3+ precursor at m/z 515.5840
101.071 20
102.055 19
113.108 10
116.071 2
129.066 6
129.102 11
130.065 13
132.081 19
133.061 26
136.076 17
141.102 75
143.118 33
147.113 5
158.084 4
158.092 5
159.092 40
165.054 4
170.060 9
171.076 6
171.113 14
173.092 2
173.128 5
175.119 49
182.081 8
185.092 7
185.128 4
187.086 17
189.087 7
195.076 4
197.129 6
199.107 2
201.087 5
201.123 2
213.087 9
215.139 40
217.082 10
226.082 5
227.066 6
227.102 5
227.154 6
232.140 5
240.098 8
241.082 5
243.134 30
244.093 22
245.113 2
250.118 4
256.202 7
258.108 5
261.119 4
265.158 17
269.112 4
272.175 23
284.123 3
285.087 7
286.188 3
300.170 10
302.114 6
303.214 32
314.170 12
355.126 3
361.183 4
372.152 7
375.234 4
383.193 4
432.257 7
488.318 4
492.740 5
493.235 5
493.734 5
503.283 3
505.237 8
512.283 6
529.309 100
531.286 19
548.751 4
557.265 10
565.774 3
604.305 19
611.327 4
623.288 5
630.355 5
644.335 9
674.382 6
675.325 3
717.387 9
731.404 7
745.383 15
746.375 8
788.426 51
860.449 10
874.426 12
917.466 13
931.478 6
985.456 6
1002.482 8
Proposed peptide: LWDQQETDPEKR (98%)
Modifications: none; Calculated monoisotopic mass: 1543.7267 Da; Precursor mass error: +2.3 ppm; Cleavages seen: 10 of 11; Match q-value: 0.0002; Taxon: Synechococcus elongatus; Stretches of unproven order: L1-W2
Labelled peaks: 175.119 y1; 303.214 y2; 432.257 y3; 529.309 y4; 265.158 y4++; 644.335 y5; 745.383 y6; 874.426 y7; 1002.482 y8; 565.774 y9++; 623.288 y10++; 300.170 b2; 158.092 y1-NH3; 286.188 y2-NH3; 512.283 y4-NH3; 985.456 y8-NH3; 492.740 y8-H2O++; 493.235 y8-NH3++; 557.265 y9-NH3++; 272.175 a2; 372.152 internal DQQ; 101.071 imm(Q); 102.055 imm(E); 159.092 imm(W); 493.734 y8-NH3++ iso1

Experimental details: Sample: Synechococcus elongatus PCC 7942 = FACHB-805. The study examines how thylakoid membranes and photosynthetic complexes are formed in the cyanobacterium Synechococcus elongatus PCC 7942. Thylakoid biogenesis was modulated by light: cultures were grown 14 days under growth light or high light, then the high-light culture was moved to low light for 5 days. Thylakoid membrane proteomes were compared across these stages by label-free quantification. Recorded for this sample: strain: PCC 7942; material: isolated thylakoid membranes; genotype: wild type; medium: BG11; treatment: growth light (40 µmol photons m-2 s-1); time: 14 days. enzyme=trypsin. Acquisition instrument: Q Exactive.